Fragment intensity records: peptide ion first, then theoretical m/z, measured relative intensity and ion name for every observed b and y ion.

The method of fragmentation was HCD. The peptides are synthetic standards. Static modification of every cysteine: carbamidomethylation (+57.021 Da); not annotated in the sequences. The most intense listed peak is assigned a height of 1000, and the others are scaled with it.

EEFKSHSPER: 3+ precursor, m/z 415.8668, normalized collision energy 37
[175.119, 920] = y1,
[201.111, 227] = y3++,
[244.627, 28] = y4++,
[259.092, 48] = b2,
[304.162, 315] = y2,
[313.156, 153] = y5++,
[356.672, 574] = y6++,
[401.214, 1000] = y3,
[420.720, 69] = y7++,
[423.193, 29] = b7++,
[488.246, 792] = y4,
[494.254, 31] = y8++,
[625.305, 225] = y5,
[712.337, 580] = y6,
[840.432, 41] = y7

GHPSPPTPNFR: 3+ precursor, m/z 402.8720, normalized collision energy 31
[175.119, 135] = y1,
[195.088, 671] = b2,
[238.616, 140] = b5++,
[267.145, 199] = y4++,
[287.143, 53] = b6++,
[292.140, 43] = b3,
[322.187, 72] = y2,
[337.666, 10] = b7++,
[366.195, 5] = y6++,
[379.172, 307] = b4,
[414.722, 17] = y7++,
[436.230, 206] = y3,
[476.225, 307] = b5,
[533.283, 1000] = y4,
[573.278, 7] = b6,
[634.331, 62] = y5,
[674.326, 8] = b7,
[731.383, 45] = y6,
[828.436, 5] = y7

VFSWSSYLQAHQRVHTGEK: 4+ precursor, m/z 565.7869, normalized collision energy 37
[147.113, 796] = y1,
[247.144, 283] = b2,
[333.177, 146] = y3,
[434.225, 300] = y4,
[546.289, 120] = y9++,
[571.283, 177] = y5,
[580.964, 128] = y15+++,
[581.807, 345] = y10++,
[645.837, 291] = y11++,
[702.379, 496] = y12++,
[783.910, 229] = y13++,
[827.426, 361] = y14++,
[870.942, 1000] = y15++,
[1091.570, 194] = y9

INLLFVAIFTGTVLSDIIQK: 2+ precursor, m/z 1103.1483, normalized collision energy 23
[147.113, 105] = y1,
[275.171, 390] = y2,
[341.218, 96] = b3,
[388.255, 337] = y3,
[454.302, 66] = b4,
[501.340, 175] = y4,
[601.371, 208] = b5,
[616.366, 235] = y5,
[700.439, 323] = b6,
[703.398, 550] = y6,
[771.476, 560] = b7,
[816.483, 612] = y7,
[884.560, 697] = b8,
[915.551, 260] = y8,
[1016.599, 343] = y9,
[1031.629, 424] = b9,
[1073.620, 1000] = y10,
[1132.677, 436] = b10,
[1174.668, 777] = y11,
[1321.736, 933] = y12,
[1434.820, 316] = y13,
[1505.857, 458] = y14,
[1604.926, 71] = y15

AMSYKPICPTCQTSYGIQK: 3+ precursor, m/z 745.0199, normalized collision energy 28
[147.113, 170] = y1,
[203.085, 543] = b2,
[275.171, 269] = y2,
[290.117, 182] = b3,
[445.277, 300] = y4,
[453.180, 41] = b4,
[476.225, 49] = b8++,
[542.758, 218] = y9++,
[575.275, 57] = b10++,
[581.275, 133] = b5,
[608.340, 269] = y5,
[641.808, 972] = y11++,
[695.372, 486] = y6,
[721.824, 354] = y12++,
[791.412, 410] = b7,
[796.420, 845] = y7,
[826.892, 300] = y14++,
[890.940, 162] = y15++,
[924.479, 599] = y8,
[951.443, 838] = b8,
[972.471, 108] = y16++,
[1015.987, 1000] = y17++,
[1084.509, 643] = y9,
[1185.557, 124] = y10,
[1282.610, 385] = y11,
[1652.777, 41] = y14

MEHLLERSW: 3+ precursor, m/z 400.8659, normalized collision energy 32
[205.097, 357] = y1,
[292.129, 117] = y2,
[398.149, 375] = b3,
[402.224, 69] = y6++,
[448.230, 350] = y3,
[470.754, 81] = y7++,
[511.233, 75] = b4,
[535.275, 36] = y8++,
[577.273, 1000] = y4,
[690.357, 809] = y5,
[803.441, 547] = y6

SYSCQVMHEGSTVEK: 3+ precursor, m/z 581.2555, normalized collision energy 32
[147.113, 181] = y1,
[251.103, 256] = b2,
[276.155, 136] = y2,
[338.135, 28] = b3,
[375.224, 32] = y3,
[443.717, 83] = y8++,
[476.271, 30] = y4,
[509.237, 67] = y9++,
[558.771, 73] = y10++,
[563.304, 21] = y5,
[620.325, 120] = y6,
[622.801, 94] = y11++,
[626.224, 9] = b5,
[702.816, 177] = y12++,
[746.332, 1000] = y13++,
[749.368, 150] = y7,
[827.864, 27] = y14++,
[886.427, 232] = y8,
[1017.467, 231] = y9,
[1116.535, 98] = y10,
[1244.594, 37] = y11